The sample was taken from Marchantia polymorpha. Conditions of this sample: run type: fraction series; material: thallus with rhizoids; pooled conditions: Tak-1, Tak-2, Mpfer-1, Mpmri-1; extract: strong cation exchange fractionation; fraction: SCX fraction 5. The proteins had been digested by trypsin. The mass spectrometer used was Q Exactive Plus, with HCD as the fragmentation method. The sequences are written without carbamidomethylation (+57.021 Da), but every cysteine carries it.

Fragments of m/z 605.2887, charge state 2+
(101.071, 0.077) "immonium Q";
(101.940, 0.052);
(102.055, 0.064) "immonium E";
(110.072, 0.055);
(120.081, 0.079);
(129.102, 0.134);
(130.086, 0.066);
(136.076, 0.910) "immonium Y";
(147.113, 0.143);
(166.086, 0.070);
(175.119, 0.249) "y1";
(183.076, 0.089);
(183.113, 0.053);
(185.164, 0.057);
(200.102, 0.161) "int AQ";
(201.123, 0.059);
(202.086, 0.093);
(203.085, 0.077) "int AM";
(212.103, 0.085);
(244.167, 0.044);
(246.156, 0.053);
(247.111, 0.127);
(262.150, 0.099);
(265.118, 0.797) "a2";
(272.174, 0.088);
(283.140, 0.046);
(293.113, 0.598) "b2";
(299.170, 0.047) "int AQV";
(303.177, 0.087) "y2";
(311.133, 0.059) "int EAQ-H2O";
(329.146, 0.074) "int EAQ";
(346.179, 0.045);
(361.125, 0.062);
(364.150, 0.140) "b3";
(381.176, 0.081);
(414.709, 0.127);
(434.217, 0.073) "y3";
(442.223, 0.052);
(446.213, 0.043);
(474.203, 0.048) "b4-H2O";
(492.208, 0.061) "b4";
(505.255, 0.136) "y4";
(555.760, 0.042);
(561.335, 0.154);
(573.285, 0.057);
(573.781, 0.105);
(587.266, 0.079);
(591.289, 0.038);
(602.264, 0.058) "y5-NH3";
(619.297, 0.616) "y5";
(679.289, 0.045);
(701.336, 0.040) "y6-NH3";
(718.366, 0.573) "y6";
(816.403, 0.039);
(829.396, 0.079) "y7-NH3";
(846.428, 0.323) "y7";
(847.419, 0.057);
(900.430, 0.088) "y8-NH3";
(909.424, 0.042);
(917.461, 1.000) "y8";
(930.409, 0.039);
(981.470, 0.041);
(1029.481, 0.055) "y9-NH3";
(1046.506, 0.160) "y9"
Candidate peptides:
1. YEAQVNAMQR: 0.99
PTMs: none | Calculated mass: 1208.5608 Da | Explained intensity: 72% | Backbone bonds with an ion: 9 of 9 | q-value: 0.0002 | Measured neutral mass: 1208.563 Da | Order taken from the database: none